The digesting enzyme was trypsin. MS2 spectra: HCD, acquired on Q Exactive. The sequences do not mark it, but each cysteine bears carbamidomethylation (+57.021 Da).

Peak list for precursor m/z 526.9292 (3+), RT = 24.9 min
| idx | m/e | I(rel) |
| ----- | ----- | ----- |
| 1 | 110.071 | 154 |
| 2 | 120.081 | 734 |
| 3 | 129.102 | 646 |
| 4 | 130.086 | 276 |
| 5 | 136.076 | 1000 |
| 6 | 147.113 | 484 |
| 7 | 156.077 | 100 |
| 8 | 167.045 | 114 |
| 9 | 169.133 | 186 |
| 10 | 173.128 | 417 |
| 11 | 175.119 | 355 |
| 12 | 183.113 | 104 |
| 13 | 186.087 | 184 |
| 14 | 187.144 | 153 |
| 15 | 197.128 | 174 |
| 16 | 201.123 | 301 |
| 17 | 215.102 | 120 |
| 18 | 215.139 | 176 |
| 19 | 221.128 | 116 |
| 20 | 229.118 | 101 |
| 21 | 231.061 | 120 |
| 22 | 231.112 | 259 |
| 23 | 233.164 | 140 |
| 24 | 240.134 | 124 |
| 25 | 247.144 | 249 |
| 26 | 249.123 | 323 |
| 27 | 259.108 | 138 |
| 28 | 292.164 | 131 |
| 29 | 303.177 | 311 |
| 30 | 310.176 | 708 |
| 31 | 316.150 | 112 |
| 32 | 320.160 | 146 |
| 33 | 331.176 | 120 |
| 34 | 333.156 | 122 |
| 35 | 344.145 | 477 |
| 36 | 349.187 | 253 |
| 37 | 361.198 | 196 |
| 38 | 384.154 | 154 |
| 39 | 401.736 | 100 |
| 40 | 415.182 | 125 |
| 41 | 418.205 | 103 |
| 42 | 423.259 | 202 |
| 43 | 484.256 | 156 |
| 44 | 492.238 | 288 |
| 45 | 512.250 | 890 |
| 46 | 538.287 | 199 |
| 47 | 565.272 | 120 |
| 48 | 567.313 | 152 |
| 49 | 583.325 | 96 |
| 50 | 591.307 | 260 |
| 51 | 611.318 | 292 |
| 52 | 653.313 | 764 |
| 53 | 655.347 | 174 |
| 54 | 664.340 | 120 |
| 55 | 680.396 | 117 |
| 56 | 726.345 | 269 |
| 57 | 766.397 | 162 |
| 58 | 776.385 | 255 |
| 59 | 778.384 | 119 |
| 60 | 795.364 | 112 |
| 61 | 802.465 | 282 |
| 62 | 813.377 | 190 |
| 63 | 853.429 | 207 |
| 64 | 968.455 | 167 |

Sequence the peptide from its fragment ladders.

The precursor at m/z 526.9292 with charge 3+ has a neutral mass of 1577.766 Da.

y ions in order from the C-terminus, measured from water plus a proton (19.018):
y1 147.113: +128.095 = K
y2 310.176: +163.063 = Y
y3 423.259: +113.083 = L/I
y4 538.287: +115.028 = D
y5 653.313: +115.026 = D
y6 766.397: +113.084 = L/I
y7 853.429: +87.032 = S
y8 968.455: +115.026 = D
Difference between MH+ and the last y ion: 610.32 = residues not identified by this step

b series | from N-terminus | start H+ (1.007):
b 349.187: +348.180 = residues not identified by this step
b 512.250: +163.063 = Y
b 611.318: +99.068 = V
b 726.345: +115.027 = D
b 813.377: +87.032 = S

What the steps support is (348.180 Da)YVDSLDDLYK; they leave the rest open. Each L may be isoleucine.

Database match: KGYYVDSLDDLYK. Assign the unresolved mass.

- KGY: calculated 348.180, observed 348.180
Peptide mass: 1577.761 Da (calculated).

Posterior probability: 0.99
Peak assignments: 129.10 y1-H2O | 130.09 y1-NH3 | 136.08 immonium Y | 147.11 y1 | 173.13 int SL-CO | 183.11 int SL-H2O | 201.12 int SL | 215.10 int VD | 229.12 int LD | 231.06 int DD | 292.16 y2-H2O | 310.18 y2 | 316.15 int DSL | 331.18 b3-H2O | 344.15 int LDD | 349.19 b3 | 384.15 int GYY | 423.26 y3 | 484.26 a4 | 512.25 b4 | 538.29 y4 | 583.33 a5 | 611.32 b5 | 653.31 y5 | 726.35 b6 | 766.40 y6 | 795.36 b7-H2O | 813.38 b7 | 853.43 y7 | 968.46 y8